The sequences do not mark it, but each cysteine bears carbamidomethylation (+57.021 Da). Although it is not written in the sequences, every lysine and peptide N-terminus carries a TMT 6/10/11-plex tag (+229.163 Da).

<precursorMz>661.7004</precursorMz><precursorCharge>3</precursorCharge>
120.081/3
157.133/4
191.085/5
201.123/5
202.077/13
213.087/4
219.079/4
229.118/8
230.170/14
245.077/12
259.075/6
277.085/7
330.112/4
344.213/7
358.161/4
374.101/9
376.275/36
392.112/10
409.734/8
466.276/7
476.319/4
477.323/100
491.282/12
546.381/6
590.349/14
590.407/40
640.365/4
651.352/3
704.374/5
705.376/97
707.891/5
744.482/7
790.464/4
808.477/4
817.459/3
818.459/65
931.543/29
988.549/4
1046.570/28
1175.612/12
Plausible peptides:
#1 NFVDILDEM[Oxidation]AITK: 99%
Mods: oxidation on M9
Calculated mass: 1982.0800 Da
Error: -0.3 ppm
Intensity explained: 89%
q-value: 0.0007
Precursor neutral mass: 1982.079 Da
Residues whose order the peaks leave open: M9-A10
Fragment ions: imm. F (120.081); int M[Oxidation]A-CO (191.085); int DI-CO (201.123); int M[Oxidation]A (219.079); int DI (229.118); tag ion (230.170); int DE (245.077); int EM[Oxidation]-H2O (259.075); int EM[Oxidation] (277.085); b(1) (344.213); int LDE (358.161); int DEM[Oxidation]-H2O (374.101); y(1) (376.275); int DEM[Oxidation] (392.112); y(2) (477.323); b(2) (491.282); b(3) (590.349); y(3) (590.407); prec-CH4SO 3+ (640.365); b(4) (705.376); y(5)-CH4SO (744.482); y(5)-H2O (790.464); y(5) (808.477); b(5) (818.459); b(6) (931.543); y(7)-CH4SO (988.549); b(7) (1046.570); b(8) (1175.612)

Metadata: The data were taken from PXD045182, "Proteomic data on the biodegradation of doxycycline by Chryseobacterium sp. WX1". Species sampled: Chryseobacterium sp. P567. The sample: strain: WX1; material: cells; time: 24 h; medium: doxycycline degradation medium. Proteolytic enzyme: trypsin. MS2 spectra: HCD, acquired on Orbitrap Exploris 480.